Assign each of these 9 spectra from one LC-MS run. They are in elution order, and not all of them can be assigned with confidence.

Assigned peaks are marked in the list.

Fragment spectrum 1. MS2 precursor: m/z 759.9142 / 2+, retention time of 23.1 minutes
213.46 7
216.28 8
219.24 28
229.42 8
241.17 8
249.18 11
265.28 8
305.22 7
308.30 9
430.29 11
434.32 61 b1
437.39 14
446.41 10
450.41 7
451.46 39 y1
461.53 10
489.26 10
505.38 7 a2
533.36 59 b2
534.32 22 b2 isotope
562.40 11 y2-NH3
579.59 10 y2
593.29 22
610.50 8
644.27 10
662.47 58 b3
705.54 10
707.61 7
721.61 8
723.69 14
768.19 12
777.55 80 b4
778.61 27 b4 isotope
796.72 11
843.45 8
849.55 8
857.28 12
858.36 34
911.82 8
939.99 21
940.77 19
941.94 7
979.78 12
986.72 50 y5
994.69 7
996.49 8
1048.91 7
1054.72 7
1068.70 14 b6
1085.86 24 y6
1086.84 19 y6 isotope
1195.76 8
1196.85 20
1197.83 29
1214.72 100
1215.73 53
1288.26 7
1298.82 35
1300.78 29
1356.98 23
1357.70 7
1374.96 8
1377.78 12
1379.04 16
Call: (+304.21)-EVEDYQK(+304.21) (0.99)
Modifications: an iTRAQ 8-plex tag on the N-terminus and an iTRAQ 8-plex tag on K7 | Elemental formula: C53[13C]14H107N15[15N]2O22 | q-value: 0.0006 | Protein: Mitochondrial ribosomal protein S35 (Mrps35, A0ABK0LF84)

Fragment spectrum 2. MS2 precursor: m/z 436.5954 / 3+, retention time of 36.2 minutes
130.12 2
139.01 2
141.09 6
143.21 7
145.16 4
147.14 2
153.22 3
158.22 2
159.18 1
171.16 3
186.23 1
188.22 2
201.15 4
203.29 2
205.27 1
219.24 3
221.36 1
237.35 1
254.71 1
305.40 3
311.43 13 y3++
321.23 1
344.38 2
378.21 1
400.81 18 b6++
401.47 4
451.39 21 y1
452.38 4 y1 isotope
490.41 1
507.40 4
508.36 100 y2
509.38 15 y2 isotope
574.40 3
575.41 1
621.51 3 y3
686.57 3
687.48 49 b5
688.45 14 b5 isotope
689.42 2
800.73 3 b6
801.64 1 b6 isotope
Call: (+42.01)-FNIRNIGK(+304.21) (0.85)
Modifications: acetylation on the N-terminus and an iTRAQ 8-plex tag on K8 | Elemental formula: C52[13C]7H98N17[15N]O15 | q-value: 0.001

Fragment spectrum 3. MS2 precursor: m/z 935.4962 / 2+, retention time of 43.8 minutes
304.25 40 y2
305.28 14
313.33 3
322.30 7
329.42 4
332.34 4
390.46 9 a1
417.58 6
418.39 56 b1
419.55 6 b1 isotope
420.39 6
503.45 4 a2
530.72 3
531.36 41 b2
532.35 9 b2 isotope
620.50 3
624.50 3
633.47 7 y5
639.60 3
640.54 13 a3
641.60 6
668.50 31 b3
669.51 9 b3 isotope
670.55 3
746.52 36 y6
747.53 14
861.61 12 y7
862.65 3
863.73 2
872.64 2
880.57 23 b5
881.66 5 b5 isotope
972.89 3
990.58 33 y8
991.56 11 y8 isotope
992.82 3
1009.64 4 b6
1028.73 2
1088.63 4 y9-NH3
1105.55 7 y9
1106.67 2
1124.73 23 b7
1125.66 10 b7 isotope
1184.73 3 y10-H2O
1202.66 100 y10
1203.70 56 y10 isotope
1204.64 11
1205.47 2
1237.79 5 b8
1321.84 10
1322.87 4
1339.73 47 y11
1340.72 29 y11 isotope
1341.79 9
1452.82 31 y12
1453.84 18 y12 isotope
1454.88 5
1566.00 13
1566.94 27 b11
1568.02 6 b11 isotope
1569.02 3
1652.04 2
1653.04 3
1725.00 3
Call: (+304.21)-LIHPDEDISLEER (0.99)
Modifications: an iTRAQ 8-plex tag on the N-terminus | Elemental formula: C74[13C]7H132N21[15N]O28 | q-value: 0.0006 | Protein: RCG33491, isoform CRA_a (Zfp207, A6HHB3)

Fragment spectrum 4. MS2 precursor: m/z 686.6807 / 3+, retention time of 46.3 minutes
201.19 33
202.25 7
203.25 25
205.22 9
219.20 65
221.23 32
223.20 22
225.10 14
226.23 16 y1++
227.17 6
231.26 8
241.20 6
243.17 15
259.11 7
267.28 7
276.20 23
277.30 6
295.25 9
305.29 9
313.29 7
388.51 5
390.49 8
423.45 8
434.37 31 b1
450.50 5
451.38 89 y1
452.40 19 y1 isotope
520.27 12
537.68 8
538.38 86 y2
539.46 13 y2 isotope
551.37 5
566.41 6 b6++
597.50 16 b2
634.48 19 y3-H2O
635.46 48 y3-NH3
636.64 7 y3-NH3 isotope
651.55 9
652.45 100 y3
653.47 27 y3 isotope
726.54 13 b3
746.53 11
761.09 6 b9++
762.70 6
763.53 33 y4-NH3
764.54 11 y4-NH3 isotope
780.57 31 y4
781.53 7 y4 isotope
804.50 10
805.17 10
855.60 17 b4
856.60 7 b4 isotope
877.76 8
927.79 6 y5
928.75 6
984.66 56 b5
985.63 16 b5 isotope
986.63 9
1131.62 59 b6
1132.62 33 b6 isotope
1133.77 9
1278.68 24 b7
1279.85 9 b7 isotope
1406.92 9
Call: (+304.21)-EYEEEFFQNSK(+304.21) (0.99)
Modifications: an iTRAQ 8-plex tag on the N-terminus and an iTRAQ 8-plex tag on K11 | Elemental formula: C79[13C]14H136N20[15N]2O30 | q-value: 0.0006 | Protein: Dynamin-like GTPase OPA1, mitochondrial (Opa1, Q2TA68)

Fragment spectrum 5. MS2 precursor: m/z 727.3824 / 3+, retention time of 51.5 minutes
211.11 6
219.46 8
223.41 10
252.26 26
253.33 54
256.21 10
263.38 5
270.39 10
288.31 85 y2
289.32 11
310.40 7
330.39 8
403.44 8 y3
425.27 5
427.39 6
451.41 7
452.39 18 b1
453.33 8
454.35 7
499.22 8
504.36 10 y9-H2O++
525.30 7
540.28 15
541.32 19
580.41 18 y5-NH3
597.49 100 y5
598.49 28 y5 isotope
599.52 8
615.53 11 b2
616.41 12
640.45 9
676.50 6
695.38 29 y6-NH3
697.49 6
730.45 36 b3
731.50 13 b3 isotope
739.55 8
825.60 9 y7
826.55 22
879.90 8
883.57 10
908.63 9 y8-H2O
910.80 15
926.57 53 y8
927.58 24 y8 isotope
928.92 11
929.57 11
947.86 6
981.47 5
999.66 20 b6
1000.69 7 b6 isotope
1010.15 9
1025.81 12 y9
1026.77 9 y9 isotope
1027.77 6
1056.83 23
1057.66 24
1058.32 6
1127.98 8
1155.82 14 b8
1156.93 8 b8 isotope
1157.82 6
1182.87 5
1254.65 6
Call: (+304.21)-FYDPTAGVVTLDGHDLR (0.99)
Modifications: an iTRAQ 8-plex tag on the N-terminus | Elemental formula: C91[13C]7H150N25[15N]O30 | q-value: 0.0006 | Protein: Mitochondrial potassium channel ATP-binding subunit (Abcb8, Q5RKI8)

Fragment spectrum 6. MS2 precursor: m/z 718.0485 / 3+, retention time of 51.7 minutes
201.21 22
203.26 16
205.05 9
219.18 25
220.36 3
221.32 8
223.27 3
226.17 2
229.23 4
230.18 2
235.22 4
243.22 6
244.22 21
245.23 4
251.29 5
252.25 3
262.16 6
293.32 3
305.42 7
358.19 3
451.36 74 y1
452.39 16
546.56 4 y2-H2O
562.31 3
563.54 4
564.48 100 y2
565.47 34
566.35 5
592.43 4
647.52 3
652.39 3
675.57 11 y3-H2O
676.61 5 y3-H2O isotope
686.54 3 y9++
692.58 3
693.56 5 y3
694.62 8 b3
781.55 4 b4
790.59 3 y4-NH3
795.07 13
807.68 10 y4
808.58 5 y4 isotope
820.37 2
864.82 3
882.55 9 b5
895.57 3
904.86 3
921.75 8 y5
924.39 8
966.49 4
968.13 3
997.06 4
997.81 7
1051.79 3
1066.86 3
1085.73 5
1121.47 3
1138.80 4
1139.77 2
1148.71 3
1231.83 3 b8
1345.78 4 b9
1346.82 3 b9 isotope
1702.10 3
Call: (+304.21)-FLESTDSFNNELK(+304.21) (0.99)
Modifications: an iTRAQ 8-plex tag on the N-terminus and an iTRAQ 8-plex tag on K13 | Elemental formula: C82[13C]14H150N22[15N]2O31 | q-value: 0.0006 | Protein: SWI/SNF-related matrix-associated actin-dependent regulator of chromatin subfamily E member 1 (Smarce1, Q56A18)

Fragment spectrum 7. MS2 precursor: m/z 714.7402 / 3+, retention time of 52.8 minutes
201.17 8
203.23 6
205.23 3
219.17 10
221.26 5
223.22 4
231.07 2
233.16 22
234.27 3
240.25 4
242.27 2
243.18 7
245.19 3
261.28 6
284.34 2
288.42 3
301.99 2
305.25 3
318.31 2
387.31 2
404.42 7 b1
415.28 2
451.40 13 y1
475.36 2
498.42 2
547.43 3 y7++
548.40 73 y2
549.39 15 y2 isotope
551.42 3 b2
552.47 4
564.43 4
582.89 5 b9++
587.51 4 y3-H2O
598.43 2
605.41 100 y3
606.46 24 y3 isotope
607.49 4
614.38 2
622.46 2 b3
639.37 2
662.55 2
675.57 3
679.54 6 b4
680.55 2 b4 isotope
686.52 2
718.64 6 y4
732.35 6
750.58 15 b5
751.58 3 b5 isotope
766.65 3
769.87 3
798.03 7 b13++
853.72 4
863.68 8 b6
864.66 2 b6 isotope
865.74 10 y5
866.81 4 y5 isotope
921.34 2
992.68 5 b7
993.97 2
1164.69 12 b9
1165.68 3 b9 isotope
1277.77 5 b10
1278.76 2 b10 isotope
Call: (+304.21)-VM(+15.99)AGALEGDIFIGPK(+304.21) (0.80); alternatively (+304.21)-VM(+15.99)AGALEGDLFIGPK(+304.21) (0.20)

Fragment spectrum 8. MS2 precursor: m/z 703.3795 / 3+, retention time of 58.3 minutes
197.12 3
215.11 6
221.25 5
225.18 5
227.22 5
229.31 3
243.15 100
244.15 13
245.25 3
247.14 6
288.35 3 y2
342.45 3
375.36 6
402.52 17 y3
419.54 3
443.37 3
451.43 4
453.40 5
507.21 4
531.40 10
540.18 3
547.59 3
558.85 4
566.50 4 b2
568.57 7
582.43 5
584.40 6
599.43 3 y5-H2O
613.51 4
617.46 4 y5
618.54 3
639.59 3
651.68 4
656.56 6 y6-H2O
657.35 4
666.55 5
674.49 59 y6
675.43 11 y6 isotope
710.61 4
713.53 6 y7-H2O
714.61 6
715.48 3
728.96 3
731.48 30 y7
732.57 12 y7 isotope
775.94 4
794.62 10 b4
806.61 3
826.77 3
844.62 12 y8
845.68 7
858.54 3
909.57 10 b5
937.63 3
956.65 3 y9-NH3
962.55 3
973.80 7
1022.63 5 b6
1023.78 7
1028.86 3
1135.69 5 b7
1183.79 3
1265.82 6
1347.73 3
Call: (+304.21)-NFEVDLLEIGGSQNLR (0.99)
Modifications: an iTRAQ 8-plex tag on the N-terminus | Elemental formula: C85[13C]7H150N25[15N]O30 | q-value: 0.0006 | Protein: ADP-ribosylation factor like GTPase 10 (Arl10, A0A8I6AS90)

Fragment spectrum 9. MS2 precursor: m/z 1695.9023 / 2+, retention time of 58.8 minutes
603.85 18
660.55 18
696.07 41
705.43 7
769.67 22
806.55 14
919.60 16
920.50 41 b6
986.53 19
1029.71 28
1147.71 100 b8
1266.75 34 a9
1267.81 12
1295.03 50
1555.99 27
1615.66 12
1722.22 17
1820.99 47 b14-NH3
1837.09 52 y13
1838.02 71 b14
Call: (+304.21)-GQLTTDQVFPYPSVLNEEQTQFLK(+304.21) (0.90)
Modifications: an iTRAQ 8-plex tag on the N-terminus and an iTRAQ 8-plex tag on K24 | Elemental formula: C140[13C]14H240N36[15N]2O47 | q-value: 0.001 | Protein: Very long-chain specific acyl-CoA dehydrogenase, mitochondrial (Acadvl, F7FEX1)

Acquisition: The sample comes from Rattus rattus. Conditions of this sample: material: INS-1E insulinoma cells; strain: INS-1E. Cleavage enzyme: trypsin. Fragment spectra were generated by CID and measured on LTQ Orbitrap Velos. Fragment tolerance: 0.5 m/z.